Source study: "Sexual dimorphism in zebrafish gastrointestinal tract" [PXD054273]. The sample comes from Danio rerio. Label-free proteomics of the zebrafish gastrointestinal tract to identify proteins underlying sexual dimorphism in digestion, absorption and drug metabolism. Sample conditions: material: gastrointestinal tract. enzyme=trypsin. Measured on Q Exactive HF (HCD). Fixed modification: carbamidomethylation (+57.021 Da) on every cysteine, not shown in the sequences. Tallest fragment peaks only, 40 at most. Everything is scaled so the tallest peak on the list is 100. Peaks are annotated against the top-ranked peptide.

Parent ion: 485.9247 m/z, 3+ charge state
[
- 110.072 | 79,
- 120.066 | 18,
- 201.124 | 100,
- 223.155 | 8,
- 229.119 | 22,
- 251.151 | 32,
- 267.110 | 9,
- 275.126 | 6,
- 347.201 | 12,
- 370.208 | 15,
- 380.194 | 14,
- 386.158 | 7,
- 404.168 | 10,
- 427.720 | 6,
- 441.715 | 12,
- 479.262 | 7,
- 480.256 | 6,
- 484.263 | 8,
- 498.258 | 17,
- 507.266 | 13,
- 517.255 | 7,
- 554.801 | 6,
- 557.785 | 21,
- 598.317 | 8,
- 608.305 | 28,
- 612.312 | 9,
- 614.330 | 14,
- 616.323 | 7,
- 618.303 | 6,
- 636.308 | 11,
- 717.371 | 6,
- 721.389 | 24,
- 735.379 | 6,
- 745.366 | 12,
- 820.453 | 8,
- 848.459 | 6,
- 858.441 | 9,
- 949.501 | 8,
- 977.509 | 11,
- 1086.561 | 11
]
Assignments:
ion	m/z
y1	120.066
y3	370.208
y4	507.266
y5	636.308
y6	735.379
y7	848.459
y8	977.509
y9++	557.785
y10++	614.330
b2	229.119
b4	479.262
b5	608.305
b6	721.389
b7	820.453
b8	949.501
b9	1086.561
b10++	612.312
y5-H2O	618.303
y6-H2O	717.371
a2	201.124
precursor-NH3+++	480.256
internal LH-CO	223.155
internal LH	251.151
internal HE	267.110
internal HH	275.126
internal LHE	380.194
internal EHH-H2O	386.158
internal EHH	404.168
internal EHHL	517.255
Imm-H	110.072
Match: DLLHELVEHHLT [99%]
Formula: C65H102N18O20 | Monoisotopic mass: 1454.7518 Da | Error: +0.3 ppm | Bond coverage: 10 of 11 | Peptide ends: one end was not made by the enzyme | Order not shown by the fragments: D1-L2